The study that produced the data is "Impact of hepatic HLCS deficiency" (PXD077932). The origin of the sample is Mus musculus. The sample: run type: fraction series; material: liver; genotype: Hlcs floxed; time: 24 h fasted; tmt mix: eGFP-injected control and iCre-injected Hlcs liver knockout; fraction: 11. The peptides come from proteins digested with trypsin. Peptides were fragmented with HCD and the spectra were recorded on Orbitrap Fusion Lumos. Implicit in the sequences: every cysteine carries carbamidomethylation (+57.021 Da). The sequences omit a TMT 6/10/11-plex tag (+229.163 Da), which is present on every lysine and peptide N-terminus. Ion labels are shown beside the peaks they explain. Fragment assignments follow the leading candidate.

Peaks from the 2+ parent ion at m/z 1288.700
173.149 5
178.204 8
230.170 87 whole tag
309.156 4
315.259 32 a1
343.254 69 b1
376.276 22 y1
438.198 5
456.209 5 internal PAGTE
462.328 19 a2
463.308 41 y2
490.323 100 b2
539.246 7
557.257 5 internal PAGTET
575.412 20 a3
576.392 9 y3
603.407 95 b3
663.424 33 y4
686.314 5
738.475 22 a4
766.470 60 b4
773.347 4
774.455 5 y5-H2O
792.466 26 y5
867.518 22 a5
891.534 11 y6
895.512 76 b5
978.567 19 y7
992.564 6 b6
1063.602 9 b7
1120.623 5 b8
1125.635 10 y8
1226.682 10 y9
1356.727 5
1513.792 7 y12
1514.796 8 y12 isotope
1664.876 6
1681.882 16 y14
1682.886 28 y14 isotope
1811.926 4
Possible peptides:
1. LFLYEPAGTETFSVESISK (confidence 0.99)
Theoretical neutral mass: 2575.3827 Da
Share of listed intensity explained: 94%
Source protein: N-acyl-aromatic-L-amino acid amidohydrolase (carboxylate-forming) (Acy3, Q91XE4)
Organism: Mus musculus
Measured neutral mass: 2575.385 Da